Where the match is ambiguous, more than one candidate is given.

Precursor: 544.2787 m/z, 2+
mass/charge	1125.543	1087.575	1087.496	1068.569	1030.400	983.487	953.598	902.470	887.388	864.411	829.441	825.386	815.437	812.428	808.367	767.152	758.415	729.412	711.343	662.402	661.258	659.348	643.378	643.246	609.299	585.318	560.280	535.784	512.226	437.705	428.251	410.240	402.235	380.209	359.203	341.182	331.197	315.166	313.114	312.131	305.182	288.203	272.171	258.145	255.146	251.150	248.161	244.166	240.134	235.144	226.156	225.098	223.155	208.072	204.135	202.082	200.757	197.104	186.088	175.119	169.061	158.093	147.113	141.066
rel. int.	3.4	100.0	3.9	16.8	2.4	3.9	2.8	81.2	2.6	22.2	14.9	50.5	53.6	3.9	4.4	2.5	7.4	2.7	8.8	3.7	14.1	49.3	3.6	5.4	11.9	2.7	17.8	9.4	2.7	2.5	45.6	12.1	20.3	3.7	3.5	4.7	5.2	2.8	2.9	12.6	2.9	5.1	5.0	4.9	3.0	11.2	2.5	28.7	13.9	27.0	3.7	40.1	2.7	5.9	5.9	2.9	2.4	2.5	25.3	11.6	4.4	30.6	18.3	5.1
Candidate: NASGVVNSSPR, near certain
Modified residues: none; Formula: C43H74N16O17; Theoretical neutral mass: 1086.5418 Da; Precursor error: +1.0 ppm; Matched intensity: 36%; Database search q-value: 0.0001; Residues whose order the peaks leave open: N1-A2, N7-S8
Ions assigned: 902.470 y9 | 815.437 y8 | 659.348 y6 | 158.093 a2 | 186.088 b2 | 560.280 y5 | 312.131 b4-H2O | 175.119 y1 | 711.343 b8-H2O | 758.415 y7 | 272.171 y2 | 169.061 b2-NH3 | 359.203 y3 | 255.146 y2-NH3 | 313.114 b4-NH3 | 315.166 ASGV internal

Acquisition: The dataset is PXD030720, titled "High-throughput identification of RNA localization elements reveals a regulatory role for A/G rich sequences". Origin (species): Mus musculus. Recorded for this sample: material: RNA pull-down eluate from differentiated neuronal cell lysate; extract: desthiobiotinylated RNA affinity purification. Protease: trypsin. What were the spectra measured on? Q Exactive HF. The peak lists were processed by MaxQuant, which moves fragments of known charge to their 1+ m/z.